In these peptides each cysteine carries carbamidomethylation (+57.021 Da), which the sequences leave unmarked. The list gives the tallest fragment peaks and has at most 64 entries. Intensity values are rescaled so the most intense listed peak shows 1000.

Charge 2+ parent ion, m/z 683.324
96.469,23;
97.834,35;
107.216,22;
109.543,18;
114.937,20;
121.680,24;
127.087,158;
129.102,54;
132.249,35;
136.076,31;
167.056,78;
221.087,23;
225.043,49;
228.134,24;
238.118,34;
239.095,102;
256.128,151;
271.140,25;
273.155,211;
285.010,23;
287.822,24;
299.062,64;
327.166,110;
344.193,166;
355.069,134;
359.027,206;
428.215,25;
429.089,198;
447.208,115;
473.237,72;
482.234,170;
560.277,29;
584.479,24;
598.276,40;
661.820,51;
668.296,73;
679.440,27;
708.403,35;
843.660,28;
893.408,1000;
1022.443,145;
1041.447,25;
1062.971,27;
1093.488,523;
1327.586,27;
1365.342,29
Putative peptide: NTKQEISEM[Oxidation]NR
How sure: 45%
Other contenders: NTKEQISEM[Oxidation]NR - 10%
The peaks leave doubt about the order of one residue pair.
Measured neutral mass: 1364.633 Da
Ion assignments, taking the likeliest candidate:
mz,ion
327.166,b3-NH3
344.193,b3
1022.443,y8

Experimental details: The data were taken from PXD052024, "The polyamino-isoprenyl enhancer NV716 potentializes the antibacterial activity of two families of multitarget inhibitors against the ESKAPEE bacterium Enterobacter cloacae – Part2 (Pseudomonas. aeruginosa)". Sample origin: Pseudomonas aeruginosa BWHPSA046. Target proteins of the cyclophostin/cyclipostin analog inhibitor probe CyC32yne were captured from a total lysate of Pseudomonas aeruginosa PAO1 by click-chemistry activity-based protein profiling. Probe-treated lysate was compared with a DMSO control lysate by label-free proteomics. Recorded for this sample: strain: PAO1; material: total cell lysate; extract: streptavidin enrichment of desthiobiotin-clicked proteins. The protease used was trypsin. Measurements were performed with Q Exactive Plus as the instrument. Fragment m/z values are singly charged equivalents where a charge could be assigned, and as recorded otherwise.